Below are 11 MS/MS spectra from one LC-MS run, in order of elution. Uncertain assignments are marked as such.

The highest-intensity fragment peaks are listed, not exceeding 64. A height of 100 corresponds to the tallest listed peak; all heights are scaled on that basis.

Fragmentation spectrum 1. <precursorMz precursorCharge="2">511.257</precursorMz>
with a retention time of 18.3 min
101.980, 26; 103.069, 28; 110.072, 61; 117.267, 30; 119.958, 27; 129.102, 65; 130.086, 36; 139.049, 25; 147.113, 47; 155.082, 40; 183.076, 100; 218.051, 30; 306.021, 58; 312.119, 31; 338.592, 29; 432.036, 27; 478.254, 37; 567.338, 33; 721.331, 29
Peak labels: none
Peptide: unassigned

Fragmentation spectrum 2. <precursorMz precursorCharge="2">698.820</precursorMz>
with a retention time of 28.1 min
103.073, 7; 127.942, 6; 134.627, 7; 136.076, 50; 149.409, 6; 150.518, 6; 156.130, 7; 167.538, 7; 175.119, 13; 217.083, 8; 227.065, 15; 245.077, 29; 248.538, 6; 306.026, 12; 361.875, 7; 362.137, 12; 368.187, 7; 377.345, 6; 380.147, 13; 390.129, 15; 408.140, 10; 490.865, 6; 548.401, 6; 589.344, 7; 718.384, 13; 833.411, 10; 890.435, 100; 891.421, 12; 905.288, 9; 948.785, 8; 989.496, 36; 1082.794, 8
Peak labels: none
Peptide: no peptide assigned

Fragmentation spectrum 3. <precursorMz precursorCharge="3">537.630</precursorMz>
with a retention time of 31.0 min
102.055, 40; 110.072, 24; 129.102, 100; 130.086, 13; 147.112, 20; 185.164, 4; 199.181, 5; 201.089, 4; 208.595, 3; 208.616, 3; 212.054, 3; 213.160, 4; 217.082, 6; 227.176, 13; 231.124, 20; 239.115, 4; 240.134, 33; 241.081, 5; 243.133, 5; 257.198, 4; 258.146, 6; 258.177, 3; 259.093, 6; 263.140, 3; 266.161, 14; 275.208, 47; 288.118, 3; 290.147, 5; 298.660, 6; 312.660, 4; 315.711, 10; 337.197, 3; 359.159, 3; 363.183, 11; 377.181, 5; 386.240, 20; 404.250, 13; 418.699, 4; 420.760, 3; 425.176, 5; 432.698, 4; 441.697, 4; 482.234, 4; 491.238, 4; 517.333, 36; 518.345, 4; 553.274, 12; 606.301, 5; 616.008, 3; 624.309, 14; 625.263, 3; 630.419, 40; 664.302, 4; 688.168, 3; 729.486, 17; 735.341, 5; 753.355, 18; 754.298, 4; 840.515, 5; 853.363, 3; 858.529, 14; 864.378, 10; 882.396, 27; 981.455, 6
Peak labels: none
Peptide: unknown

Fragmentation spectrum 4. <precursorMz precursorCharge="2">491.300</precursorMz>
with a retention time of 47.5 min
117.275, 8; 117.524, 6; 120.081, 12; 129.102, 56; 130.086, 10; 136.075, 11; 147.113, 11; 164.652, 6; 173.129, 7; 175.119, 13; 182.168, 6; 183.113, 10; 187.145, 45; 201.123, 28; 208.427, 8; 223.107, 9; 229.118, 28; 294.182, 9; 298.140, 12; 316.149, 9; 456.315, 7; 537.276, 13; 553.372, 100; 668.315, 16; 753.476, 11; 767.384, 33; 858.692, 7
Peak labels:
ion	m/z
y(1)	147.113
y(4)	456.315
y(5)	553.372
y(7)	753.476
b(2)	229.118
b(3)	316.149
y(1)-H2O	129.102
y(1)-NH3	130.086
b(3)-H2O	298.140
a(2)	201.123
int. PPV	294.182
Peptide: LDSLPPVIK
Reliability: 85%
Next best: none

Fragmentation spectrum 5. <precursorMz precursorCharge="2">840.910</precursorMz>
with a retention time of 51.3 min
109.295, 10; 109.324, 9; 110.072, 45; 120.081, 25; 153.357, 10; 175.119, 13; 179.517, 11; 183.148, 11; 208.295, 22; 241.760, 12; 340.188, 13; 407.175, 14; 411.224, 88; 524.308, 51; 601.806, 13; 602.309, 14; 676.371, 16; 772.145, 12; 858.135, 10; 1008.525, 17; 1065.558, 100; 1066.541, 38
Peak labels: none
Peptide: not identified

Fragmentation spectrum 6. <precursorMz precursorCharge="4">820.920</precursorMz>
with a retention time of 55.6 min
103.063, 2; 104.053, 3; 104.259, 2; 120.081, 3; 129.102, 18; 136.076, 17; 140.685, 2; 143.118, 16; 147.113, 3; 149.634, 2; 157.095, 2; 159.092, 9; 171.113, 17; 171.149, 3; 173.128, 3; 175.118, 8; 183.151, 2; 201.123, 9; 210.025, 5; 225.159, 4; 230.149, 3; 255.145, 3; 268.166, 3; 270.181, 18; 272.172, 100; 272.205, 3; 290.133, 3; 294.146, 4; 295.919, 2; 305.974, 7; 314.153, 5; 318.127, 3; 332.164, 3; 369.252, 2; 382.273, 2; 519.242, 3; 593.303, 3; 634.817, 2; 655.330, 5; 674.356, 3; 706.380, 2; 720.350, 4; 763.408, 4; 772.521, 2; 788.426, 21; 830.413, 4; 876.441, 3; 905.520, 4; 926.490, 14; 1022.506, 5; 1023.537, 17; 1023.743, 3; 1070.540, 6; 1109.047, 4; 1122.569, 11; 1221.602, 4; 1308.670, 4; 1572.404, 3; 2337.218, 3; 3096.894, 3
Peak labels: none
Peptide: unassigned

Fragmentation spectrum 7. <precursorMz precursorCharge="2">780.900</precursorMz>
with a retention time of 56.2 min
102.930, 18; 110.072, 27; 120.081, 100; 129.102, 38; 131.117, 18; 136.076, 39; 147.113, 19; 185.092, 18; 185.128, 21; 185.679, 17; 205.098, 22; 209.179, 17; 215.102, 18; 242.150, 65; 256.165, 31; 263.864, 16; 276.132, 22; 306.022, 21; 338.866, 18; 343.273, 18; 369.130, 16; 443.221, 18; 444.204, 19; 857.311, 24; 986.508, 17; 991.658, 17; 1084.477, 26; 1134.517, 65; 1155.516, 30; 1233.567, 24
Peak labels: none
Peptide: no reliable match

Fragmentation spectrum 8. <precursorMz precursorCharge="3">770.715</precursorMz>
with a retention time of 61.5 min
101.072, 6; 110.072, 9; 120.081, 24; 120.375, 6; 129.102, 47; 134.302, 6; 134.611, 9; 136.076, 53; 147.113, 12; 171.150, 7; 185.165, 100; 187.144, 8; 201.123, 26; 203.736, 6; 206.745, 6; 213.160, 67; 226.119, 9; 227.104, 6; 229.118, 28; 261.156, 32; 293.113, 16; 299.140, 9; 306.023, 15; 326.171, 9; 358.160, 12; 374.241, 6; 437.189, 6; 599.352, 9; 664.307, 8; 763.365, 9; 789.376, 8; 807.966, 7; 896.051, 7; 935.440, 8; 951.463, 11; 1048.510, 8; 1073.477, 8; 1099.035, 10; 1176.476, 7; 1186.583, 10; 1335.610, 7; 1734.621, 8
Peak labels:
ion	m/z
y(1)	147.113
y(2)	261.156
y(3)	374.241
y(10)	1186.583
y(13)^2+	789.376
y(15)^2+	935.440
y(18)^2+	1099.035
b(2)	213.160
y(1)-H2O	129.102
a(2)	185.165
int. SI	201.123
int. VE	229.118
int. EY	293.113
int. VEE	358.160
immonium H	110.072
immonium Y	136.076
Peptide: LVVEEYYEVLDHC[Carbamidomethyl]SSILNK
Reliability: 90%
Next best: none

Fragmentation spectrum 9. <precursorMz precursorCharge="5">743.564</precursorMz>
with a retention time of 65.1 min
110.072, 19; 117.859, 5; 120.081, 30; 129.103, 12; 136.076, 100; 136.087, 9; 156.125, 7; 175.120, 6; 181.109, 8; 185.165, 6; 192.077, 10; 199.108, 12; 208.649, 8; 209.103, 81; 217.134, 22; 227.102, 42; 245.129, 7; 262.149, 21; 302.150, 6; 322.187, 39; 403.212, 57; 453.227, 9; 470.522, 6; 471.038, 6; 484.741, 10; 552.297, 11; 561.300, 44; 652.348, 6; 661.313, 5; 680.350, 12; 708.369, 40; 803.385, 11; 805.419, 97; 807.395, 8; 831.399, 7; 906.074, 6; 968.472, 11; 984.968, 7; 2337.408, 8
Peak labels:
ion	m/z
y(1)	175.120
y(2)	262.149
y(5)	561.300
y(6)	708.369
y(7)	805.419
y(7)^2+	403.212
y(8)	968.472
y(8)^2+	484.741
b(2)	209.103
b(3)	322.187
b(4)	453.227
b(5)	552.297
b(6)	680.350
a(2)	181.109
int. PE-CO	199.108
int. PE	227.102
int. LM	245.129
int. PFG	302.150
immonium H	110.072
immonium F	120.081
immonium Y	136.076
Peptide: AHLMVQPLGFHAPDC[Carbamidomethyl]GKEGFVDLPEYPFGLESR
Reliability: 90%
Next best: none

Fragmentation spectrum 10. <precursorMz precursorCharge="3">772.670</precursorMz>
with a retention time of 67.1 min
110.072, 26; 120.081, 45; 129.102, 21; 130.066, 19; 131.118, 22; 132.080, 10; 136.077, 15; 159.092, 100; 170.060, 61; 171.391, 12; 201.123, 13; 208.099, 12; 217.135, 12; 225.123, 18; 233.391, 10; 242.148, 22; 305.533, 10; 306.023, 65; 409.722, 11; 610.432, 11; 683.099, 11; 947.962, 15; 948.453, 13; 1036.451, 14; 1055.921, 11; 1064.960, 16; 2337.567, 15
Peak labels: none
Peptide: unidentified

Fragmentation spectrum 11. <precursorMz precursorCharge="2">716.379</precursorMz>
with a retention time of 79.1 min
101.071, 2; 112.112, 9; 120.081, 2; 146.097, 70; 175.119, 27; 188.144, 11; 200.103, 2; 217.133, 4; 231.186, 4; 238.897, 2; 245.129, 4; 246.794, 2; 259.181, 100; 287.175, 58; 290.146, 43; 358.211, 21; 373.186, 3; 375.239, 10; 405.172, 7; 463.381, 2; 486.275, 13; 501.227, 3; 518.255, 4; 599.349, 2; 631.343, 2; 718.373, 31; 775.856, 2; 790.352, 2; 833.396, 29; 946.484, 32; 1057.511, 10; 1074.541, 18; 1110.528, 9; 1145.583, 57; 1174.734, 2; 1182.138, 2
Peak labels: none
Peptide: no peptide assigned

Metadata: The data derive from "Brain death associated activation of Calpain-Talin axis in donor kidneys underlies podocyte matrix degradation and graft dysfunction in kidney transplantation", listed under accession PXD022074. The biological source of the sample is Homo sapiens. Experimental condition: run type: fraction series; material: kidney cortex biopsy, pooled; fraction: gel slice 16. The digestion used trypsin. Source instrument: Q Exactive HF.